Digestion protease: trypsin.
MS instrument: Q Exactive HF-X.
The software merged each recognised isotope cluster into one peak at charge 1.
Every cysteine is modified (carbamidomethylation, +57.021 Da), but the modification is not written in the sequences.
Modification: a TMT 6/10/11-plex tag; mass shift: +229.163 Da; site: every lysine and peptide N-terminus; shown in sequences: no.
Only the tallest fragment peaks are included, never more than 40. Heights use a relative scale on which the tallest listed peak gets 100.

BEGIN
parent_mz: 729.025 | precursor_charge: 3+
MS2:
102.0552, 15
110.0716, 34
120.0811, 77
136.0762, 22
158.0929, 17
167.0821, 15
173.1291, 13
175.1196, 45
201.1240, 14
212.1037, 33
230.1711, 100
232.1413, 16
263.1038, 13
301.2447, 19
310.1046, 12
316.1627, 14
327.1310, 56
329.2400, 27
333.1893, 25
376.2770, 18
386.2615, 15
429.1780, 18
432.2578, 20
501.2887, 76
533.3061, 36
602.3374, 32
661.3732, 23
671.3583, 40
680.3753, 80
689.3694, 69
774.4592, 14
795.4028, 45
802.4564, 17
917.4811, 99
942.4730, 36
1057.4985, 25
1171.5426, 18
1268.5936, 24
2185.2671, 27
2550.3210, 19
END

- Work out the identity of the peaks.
  y1 at 175.12; y2 at 232.14; y3 at 333.19; y4 at 432.26; y5 at 533.31; y6 at 680.38; y7 at 795.40; y8 at 942.47; y9 at 1057.50; y10 at 1171.54; y11 at 1268.59; b1 at 329.24; b2 at 386.26; b3 at 501.29; b4 at 602.34; b5 at 689.37; b6 at 802.46; b7 at 917.48; y1-NH3 at 158.09; y3-NH3 at 316.16; b5-H2O at 671.36; a1 at 301.24; a5 at 661.37; a6 at 774.46; internal SL-CO at 173.13; internal SL at 201.12; internal PN at 212.10; internal DF at 263.10; internal DPN at 327.13; imm F at 120.08; whole tag at 230.17

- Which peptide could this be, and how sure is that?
  VGDTSLDPNDFDFTVTGR
Chance of being right: 99%

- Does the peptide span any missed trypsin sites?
  No.